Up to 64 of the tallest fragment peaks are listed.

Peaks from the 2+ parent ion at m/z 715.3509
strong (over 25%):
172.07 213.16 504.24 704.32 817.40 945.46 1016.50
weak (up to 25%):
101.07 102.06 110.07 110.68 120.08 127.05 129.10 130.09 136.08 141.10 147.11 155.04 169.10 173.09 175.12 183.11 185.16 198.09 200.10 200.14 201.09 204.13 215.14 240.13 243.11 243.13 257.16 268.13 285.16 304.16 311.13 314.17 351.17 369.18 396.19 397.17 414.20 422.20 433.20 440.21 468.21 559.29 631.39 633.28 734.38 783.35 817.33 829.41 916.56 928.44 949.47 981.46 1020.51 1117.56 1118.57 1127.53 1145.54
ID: GNLEAQIAEAEER, probability 0.99
Mods: none | Theoretical neutral mass: 1428.6845 Da | Matched intensity: 66% | Backbone bonds with an ion: 11 of 12 | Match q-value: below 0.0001 | Taxon: Dicentrarchus labrax | Neutral mass: 1428.687 Da | Stretches of unproven order: G1-N2
What each peak is:
m/z 101.07: immonium Q
m/z 102.06: immonium E
m/z 155.04: b2-NH3
m/z 172.07: b2
m/z 173.09: internal-EA-CO
m/z 175.12: y1
m/z 200.10: internal-AQ
m/z 201.09: internal-EA
m/z 215.14: internal-LE-CO
m/z 243.13: internal-LE
m/z 257.16: a3
m/z 268.13: b3-NH3
m/z 285.16: b3
m/z 304.16: y2
m/z 314.17: internal-LEA
m/z 396.19: b4-H2O
m/z 397.17: b4-NH3
m/z 414.20: b4
m/z 433.20: y3
m/z 468.21: b5-NH3
m/z 504.24: y4
m/z 633.28: y5
m/z 704.32: y6
m/z 817.40: y7
m/z 928.44: y8-NH3
m/z 945.46: y8
m/z 1016.50: y9
m/z 1127.53: y10-H2O
m/z 1145.54: y10

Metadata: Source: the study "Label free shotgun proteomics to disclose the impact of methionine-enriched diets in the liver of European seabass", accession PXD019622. Organism: Dicentrarchus labrax. Sample conditions: material: liver; time: 85 days of feeding. Digestion of the proteins employed trypsin. Data were collected on Q Exactive.